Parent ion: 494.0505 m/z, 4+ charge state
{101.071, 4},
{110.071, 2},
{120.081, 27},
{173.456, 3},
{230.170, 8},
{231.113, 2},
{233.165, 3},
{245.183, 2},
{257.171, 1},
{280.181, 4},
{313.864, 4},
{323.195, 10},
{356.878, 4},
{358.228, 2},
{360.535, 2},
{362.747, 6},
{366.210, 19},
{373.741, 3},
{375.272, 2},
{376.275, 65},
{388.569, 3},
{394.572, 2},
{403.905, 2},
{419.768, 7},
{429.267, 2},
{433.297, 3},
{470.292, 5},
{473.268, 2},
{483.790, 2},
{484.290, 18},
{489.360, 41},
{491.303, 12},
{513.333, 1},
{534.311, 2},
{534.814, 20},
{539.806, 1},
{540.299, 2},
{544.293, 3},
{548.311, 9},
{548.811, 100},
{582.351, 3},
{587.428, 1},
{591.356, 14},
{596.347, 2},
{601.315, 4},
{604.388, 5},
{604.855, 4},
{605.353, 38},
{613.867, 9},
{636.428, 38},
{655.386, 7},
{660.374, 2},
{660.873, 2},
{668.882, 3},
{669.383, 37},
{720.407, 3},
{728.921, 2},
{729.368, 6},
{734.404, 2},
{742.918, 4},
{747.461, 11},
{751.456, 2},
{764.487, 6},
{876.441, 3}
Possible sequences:
- [TMT6plex]-K[TMT6plex]HNEEIQFLK[TMT6plex] | high
Modified residues: a TMT 6/10/11-plex tag on the N-terminus, a TMT 6/10/11-plex tag on K1 and a TMT 6/10/11-plex tag on K10
Calculated monoisotopic mass: 1972.1714 Da
Bond coverage: 9 of 9
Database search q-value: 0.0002
From protein: Axonemal dynein light intermediate polypeptide 1 (DNALI1, O14645)
Observed mass: 1972.173 Da
Order taken from the database: none
Interpreted peaks:
101.071: imm(Q)
110.071: imm(H)
120.081: imm(F)
230.170: tag ion
245.183: y2^2+
280.181: b3^3+
323.195: b4^3+
362.747: b2^2+
366.210: b5^3+
376.275: y1
403.905: b6^3+
419.768: b3^2+
484.290: b4^2+
489.360: y2
539.806: b5-18^2+
540.299: b5-17^2+
548.811: b5^2+
587.428: b1
596.347: b6-18^2+
605.353: b6^2+
636.428: y3
660.374: b7-18^2+
660.873: b7-17^2+
669.383: b7^2+
734.404: b8-17^2+
742.918: b8^2+
747.461: y4-17
764.487: y4

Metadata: Source species: Homo sapiens. Sample details: material: sperm from semen; clinical group: normal. The peptides result from digestion with trypsin. Instrument: Orbitrap Fusion, HCD.